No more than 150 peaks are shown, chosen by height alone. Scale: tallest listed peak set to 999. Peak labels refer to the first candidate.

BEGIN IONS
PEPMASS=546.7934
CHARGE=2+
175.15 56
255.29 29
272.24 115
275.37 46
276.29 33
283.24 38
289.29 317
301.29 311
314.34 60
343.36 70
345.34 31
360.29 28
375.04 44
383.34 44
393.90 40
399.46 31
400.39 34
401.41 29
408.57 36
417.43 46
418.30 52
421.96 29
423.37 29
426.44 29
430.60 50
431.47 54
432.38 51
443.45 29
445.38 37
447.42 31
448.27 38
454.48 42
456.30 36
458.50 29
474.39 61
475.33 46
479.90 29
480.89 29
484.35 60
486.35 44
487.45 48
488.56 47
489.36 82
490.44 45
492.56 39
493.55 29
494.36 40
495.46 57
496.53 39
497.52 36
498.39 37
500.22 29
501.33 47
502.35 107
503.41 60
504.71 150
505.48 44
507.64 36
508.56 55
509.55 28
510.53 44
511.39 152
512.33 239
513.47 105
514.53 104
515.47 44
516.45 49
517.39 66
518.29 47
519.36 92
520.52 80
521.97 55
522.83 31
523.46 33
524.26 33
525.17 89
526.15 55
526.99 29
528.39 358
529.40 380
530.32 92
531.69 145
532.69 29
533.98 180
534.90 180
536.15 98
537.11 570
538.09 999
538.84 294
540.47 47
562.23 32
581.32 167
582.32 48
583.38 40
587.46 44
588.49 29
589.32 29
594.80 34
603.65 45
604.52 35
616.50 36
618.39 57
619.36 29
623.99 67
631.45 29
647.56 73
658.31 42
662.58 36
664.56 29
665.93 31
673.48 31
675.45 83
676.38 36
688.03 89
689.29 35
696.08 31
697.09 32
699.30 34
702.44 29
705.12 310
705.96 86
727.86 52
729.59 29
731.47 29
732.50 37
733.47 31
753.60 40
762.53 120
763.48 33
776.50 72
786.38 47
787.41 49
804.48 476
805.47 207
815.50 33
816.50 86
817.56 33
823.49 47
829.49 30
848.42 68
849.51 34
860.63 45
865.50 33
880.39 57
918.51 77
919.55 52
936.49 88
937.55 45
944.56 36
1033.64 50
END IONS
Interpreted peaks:
175.15: y1
272.24: y2-NH3
289.29: y2
383.34: b3
418.30: y3
494.36: b4-H2O
512.33: b4
513.47: b4 iso1
538.09: precursor-H2O++
581.32: y4
582.32: y4 iso1
675.45: b5
676.38: b5 iso1
804.48: b6
805.47: b6 iso1
823.49: y6
936.49: y7
937.55: y7 iso1
Likeliest peptide: RIIEYENR
Reliability: 99%
Other candidates: nothing close
Modifications: none | Chemical formula: C47H77N15O15 | Theoretical neutral mass: 1091.5724 Da | Error: -0.1 ppm | Matched intensity: 27% | Cleavages seen: 7 of 7

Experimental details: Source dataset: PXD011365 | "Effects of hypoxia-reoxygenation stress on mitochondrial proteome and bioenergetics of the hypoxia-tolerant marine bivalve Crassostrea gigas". The sample analysed here came from Magallana gigas. Sample conditions: material: gill mitochondria; extract: phosphoprotein-enriched mitochondrial proteins. Proteins were subjected to digestion with trypsin. Expect fragment mass errors of up to 0.5 m/z.